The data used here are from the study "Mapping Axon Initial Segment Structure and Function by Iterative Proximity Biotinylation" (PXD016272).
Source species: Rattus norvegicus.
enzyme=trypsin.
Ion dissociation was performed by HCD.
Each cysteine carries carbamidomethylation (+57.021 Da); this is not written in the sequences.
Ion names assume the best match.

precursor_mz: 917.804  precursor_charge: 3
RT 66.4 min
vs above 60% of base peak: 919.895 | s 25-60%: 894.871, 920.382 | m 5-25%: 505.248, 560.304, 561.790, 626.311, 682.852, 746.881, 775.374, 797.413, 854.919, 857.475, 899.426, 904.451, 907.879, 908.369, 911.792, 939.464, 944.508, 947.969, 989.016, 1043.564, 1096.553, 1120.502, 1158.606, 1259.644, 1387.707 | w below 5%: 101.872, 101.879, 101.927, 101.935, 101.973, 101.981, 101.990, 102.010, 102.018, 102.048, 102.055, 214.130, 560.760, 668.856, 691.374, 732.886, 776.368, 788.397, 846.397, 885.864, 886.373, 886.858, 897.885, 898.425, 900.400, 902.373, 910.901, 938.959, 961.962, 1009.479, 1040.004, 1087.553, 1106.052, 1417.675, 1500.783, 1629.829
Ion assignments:
- y6, 560.304
- y9, 857.475
- y10, 944.508
- y11, 1043.564
- y12, 1158.606
- y13, 1259.644
- y14, 1387.707
- y15, 1500.783
- y16, 1629.829
- y19++, 989.016
- b2, 214.130
- b7, 775.374
- b9, 1009.479
- b9++, 505.248
- b10++, 561.790
- b11++, 626.311
- b12++, 682.852
- b13++, 746.881
- b14++, 797.413
- b15++, 854.919
- b16++, 904.451
- b17++, 947.969
- b19++, 1040.004
- b20++, 1096.553
- b14-H2O++, 788.397
- b15-NH3++, 846.397
- b17-H2O++, 938.959
- b17-NH3++, 939.464
- b20-H2O++, 1087.553
- p-H2O+++, 911.792
- imm. E, 102.055
Peptide candidates:
1. GRPESTFPHLELQTDVSPSLPGTSAK, probability 0.99
Modifications: none
Chemical formula: C120H191N33O41
Calculated monoisotopic mass: 2750.3875 Da
Explained intensity: 51%
Bonds covered: 13 of 25
Neutral mass: 2750.390 Da
Residues the ladder does not order: G1-R2, P3-F7, P8-H9, P18-S19, P21-K26